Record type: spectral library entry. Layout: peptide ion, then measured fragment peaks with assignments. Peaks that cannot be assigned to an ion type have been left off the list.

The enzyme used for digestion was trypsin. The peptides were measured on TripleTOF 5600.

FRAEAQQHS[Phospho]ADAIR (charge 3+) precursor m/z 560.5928
110.070 21 Imm-H
120.079 5 Imm-F
158.093 2 y1-NH3
175.116 11 y1
201.087 2 internal AE
258.110 3 internal ADA
271.176 3 y2-NH3
287.147 18 b2-NH3
304.176 6 b2
347.220 3 a3
358.183 4 b3-NH3
359.244 26 y3
425.186 3 y7++
474.271 3 y4
476.265 13 a4
487.227 5 b4-NH3
504.258 20 b4
545.305 12 y5
575.295 20 b5
614.322 22 y6-H3PO4
675.358 9 a6
703.352 27 b6
751.392 13 y7-H3PO4
814.386 2 b7-NH3
831.408 20 b7
1679.770 100 parent
Conf.: 0.99

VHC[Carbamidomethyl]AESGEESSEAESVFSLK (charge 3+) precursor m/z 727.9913
102.055 22 Imm-E
130.088 9 y1-NH3
147.111 11 y1
187.072 11 internal GE
199.071 9 internal ES-H2O
217.082 21 internal ES
237.134 21 b2
260.199 13 y2
274.105 15 internal ESG
288.118 9 internal AES
347.229 55 y3
369.169 9 a3
397.168 14 b3
468.199 16 b4
494.293 69 y4
593.372 29 y5
597.247 41 b5
680.396 80 y6
684.277 19 b6
809.442 100 y7
842.339 7 a8
870.339 67 b8
880.476 97 y8
991.524 10 y9-H2O
999.381 32 b9
1009.523 54 y9
1086.417 19 b10
1096.536 16 y10
1155.445 5 b11-H2O
1173.443 3 b11
1312.601 3 y12
Conf.: 0.99

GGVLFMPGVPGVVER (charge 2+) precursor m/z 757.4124
175.119 2 y1
186.123 1 a3
214.119 6 b3
254.149 3 internal PGV
299.208 2 a4
327.205 6 b4
446.276 5 a5
474.270 10 b5
577.315 6 a6
587.294 2 b6-H2O
605.311 22 b6
639.342 2 y6-NH3
656.370 23 y6
748.902 2 parent-NH3++
812.450 2 y8
858.451 8 b9
892.478 1 y9-NH3
909.513 100 y9
1040.560 24 y10
1111.588 1 b12
1187.633 16 y11
1513.807 25 parent
Conf.: 0.99

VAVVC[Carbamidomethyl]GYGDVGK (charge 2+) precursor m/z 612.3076
136.078 5 Imm-Y
143.117 22 a2
157.098 5 internal VG
171.113 44 b2
204.132 14 y2
218.059 10 internal C[Carbamidomethyl]G
221.093 7 internal GY
260.107 9 internal VC[Carbamidomethyl]
270.181 49 b3
303.206 19 y3
341.254 13 a4
369.254 19 b4
475.246 25 y5
527.266 9 y10++
638.307 9 y6
695.332 39 y7
749.352 5 b7
838.346 10 y8-NH3
855.367 100 y8
954.438 68 y9
1053.508 21 y10
Conf.: 0.99